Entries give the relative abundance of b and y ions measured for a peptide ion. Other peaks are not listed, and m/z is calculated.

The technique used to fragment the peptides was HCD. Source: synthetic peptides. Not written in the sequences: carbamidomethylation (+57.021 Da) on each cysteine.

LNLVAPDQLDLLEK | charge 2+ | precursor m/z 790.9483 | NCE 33
228.134 100 = b2
1070.573 63 = y9
341.218 49 = b3
1141.610 48 = y10
1240.678 16 = y11
502.324 13 = y4
617.350 10 = y5
147.113 10 = y1
389.239 10 = y3
858.493 9 = y7
276.155 8 = y2
535.790 8 = y9²⁺
440.287 6 = b4
973.520 5 = y8
571.309 5 = y10²⁺
730.435 4 = y6
1353.762 3 = y12
511.324 3 = b5

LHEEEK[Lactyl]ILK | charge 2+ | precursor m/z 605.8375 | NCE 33
549.295 100 = y8²⁺
251.150 73 = b2
960.525 72 = y7
147.113 41 = y1
838.394 33 = b6
260.197 23 = y2
831.482 20 = y6
951.478 16 = b7
380.193 13 = b3
373.281 8 = y3
573.397 7 = y4
638.278 6 = b5
419.701 4 = b6²⁺
702.440 4 = y5
1097.584 4 = y8
509.235 3 = b4

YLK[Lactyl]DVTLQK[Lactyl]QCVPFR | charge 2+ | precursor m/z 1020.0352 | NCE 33
419.240 100 = y3
477.271 36 = b3
1620.830 30 = b12
592.298 28 = b4
175.119 20 = y1
518.309 16 = y4
277.155 11 = b2
691.366 7 = b5
792.414 5 = b6
322.187 4 = y2
905.498 3 = b7
674.856 2 = y10²⁺
1033.556 2 = b8
1233.672 2 = b9

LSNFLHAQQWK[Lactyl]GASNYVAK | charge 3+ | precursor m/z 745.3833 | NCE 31
315.166 100 = b3
317.218 44 = y3
809.415 22 = y8
1009.531 11 = y9
147.113 10 = y1
201.123 8 = b2
505.269 7 = y9²⁺
218.150 7 = y2
681.357 5 = y6
783.415 4 = b7
713.367 4 = b11²⁺
712.378 4 = b6
594.325 4 = y5
1195.611 3 = y10
1017.513 3 = y17²⁺
480.282 3 = y4
613.309 3 = b10²⁺
1039.532 3 = b9
886.958 2 = y15²⁺
741.878 2 = b12²⁺
960.492 2 = y16²⁺
911.473 2 = b8
726.367 2 = y12²⁺
1225.611 2 = b10
752.394 1 = y7
1659.824 1 = y14

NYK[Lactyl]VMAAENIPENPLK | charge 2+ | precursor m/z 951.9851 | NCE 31
478.230 100 = b3
697.388 80 = y6
1195.632 29 = y11
1326.672 25 = y12
1124.595 24 = y10
1425.741 18 = y13
357.250 17 = y3
577.298 14 = b4
924.515 13 = y8
471.293 12 = y4
147.113 12 = y1
1053.557 9 = y9
278.114 8 = b2
1206.582 8 = b10
708.339 7 = b5
779.376 7 = b6
850.413 6 = b7
810.472 4 = y7
260.197 4 = y2
1432.678 4 = b12
979.455 1 = b8
600.335 1 = y5
813.432 1 = y14²⁺
1625.857 1 = y14